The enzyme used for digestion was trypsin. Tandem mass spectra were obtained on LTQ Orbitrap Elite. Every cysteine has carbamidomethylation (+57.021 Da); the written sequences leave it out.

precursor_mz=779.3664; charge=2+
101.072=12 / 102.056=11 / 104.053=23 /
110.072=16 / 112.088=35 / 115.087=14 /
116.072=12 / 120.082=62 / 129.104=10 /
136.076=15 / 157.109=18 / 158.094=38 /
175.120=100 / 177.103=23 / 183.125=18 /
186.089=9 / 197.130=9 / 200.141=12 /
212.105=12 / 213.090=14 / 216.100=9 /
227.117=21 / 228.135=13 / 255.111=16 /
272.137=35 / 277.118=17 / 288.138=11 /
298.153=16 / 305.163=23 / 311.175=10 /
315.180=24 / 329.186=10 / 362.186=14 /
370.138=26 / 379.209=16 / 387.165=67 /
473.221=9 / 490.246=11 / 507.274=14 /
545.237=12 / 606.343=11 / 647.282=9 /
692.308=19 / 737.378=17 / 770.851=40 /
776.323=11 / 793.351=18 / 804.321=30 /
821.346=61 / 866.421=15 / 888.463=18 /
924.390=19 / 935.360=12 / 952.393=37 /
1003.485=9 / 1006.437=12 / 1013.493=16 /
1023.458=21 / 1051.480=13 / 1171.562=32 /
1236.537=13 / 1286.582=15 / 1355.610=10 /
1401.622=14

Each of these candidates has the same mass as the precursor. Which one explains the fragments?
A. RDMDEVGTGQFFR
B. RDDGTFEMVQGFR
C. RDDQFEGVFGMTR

RDDGTFEMVQGFR, option B.

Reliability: 0.99
Assigned peaks:
101.072,imm Q
102.056,imm E
104.053,imm M
112.088,imm R-NH3
120.082,imm F
157.109,y1-H2O
158.094,y1-NH3
175.120,y1
186.089,internal-QG
200.141,internal-VQ-CO
228.135,internal-VQ
255.111,b2-NH3
272.137,b2
277.118,internal-FE
305.163,y2-NH3
362.186,y3-NH3
370.138,b3-NH3
379.209,y3
387.165,b3
490.246,y4-NH3
507.274,y4
545.237,b5
606.343,y5
692.308,b6
737.378,y6
770.851,parent-NH3++
793.351,a7
804.321,b7-NH3
821.346,b7
866.421,y7
924.390,a8
935.360,b8-NH3
952.393,b8
1013.493,y8
1171.562,y10
1236.537,b11
1286.582,y11
1401.622,y12